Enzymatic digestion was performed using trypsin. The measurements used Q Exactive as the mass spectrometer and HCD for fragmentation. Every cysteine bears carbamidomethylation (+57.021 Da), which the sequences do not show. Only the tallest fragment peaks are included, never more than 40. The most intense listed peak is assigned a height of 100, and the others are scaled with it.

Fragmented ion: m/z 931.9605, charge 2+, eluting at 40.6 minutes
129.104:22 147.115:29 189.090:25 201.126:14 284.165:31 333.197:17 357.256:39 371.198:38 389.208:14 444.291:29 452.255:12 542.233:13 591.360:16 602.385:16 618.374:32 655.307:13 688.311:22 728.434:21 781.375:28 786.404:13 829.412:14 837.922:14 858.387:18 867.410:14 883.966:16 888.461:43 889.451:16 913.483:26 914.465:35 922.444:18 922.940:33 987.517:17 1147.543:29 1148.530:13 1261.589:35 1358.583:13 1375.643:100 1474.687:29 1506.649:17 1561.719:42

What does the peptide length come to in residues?
It has 16 residues.

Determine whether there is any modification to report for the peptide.
Nope.

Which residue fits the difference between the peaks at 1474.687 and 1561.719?
The observed gap, 87.032, agrees with the residue mass of serine (S), 87.032.

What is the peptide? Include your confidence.
TSISVNNCVCHFSPLK
Est. probability: 0.99
Lower-ranked matches: none in contention

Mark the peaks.
  1375.643 y11
  888.461 y7
  1561.719 y13
  357.256 y3
  371.198 b4-H2O
  1261.589 y10
  922.940 p-H2O++
  284.165 b3-H2O
  1474.687 y12
  444.291 y4
  147.115 y1
  1147.543 y9
  781.375 y13++
  189.090 b2
  129.104 y1-H2O
  688.311 y11++
  858.387 b8-H2O
  1506.649 b13
  987.517 y8
  591.360 y5
  389.208 b4
  837.922 y14++
  829.412 y14-NH3++
  201.126 internal SI
  1358.583 y11-NH3

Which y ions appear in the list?
y1, y3, y4, y5, y7, y8, y9, y10, y11, y12, y13 and y14.

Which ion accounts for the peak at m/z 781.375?
The annotation at m/z 781.375 is y13++, which stands for the last 13 residues (SVNNCVCHFSPLK), charge 2+.